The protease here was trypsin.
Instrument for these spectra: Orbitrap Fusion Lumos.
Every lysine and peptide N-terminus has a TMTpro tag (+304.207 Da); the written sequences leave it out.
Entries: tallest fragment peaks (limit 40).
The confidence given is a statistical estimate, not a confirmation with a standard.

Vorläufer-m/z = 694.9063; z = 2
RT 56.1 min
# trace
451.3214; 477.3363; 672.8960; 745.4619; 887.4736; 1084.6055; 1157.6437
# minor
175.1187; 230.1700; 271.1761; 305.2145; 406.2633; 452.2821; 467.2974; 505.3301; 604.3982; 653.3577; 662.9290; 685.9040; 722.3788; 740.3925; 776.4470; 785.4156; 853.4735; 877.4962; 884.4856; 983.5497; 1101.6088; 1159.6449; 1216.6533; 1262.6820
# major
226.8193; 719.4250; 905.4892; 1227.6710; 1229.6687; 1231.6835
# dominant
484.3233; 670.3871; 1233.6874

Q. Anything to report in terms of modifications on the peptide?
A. Negative.

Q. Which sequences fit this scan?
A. TVVDGEPVLR
Est. probability: 99%

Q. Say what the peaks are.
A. 175.1187 y1, 271.1761 y2-NH3, 305.2145 intact tag, 406.2633 b1, 467.2974 y4-NH3, 477.3363 a2, 484.3233 y4, 505.3301 b2, 604.3982 b3, 653.3577 y6-NH3, 670.3871 y6, 685.9040 prec-H2O++, 719.4250 b4, 776.4470 b5, 785.4156 y7, 877.4962 a6, 884.4856 y8, 887.4736 b6-H2O, 905.4892 b6, 983.5497 y9, 1101.6088 b8

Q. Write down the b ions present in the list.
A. b1, b2, b3, b4, b5, b6 and b8.

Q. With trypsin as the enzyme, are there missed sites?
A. Zero.